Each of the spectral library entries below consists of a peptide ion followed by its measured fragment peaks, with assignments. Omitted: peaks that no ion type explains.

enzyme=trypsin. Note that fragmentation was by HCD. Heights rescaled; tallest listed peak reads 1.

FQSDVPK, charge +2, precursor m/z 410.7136
120.080, 1.000 imm(F) / 244.165, 0.817 y2 / 545.293, 0.296 y5 /
129.102, 0.244 y1-H2O / 656.324, 0.171 y6-NH3 / 147.112, 0.164 y1 /
673.348, 0.135 y6 / 276.134, 0.113 b2 / 84.080, 0.092 imm(K-NH3) /
72.080, 0.089 imm(V) / 226.154, 0.084 y2-H2O / 343.235, 0.082 y3 /
259.107, 0.082 b2-NH3 / 130.086, 0.065 y1-NH3 / 328.175, 0.052 y6-H2O++
Reliability: 99%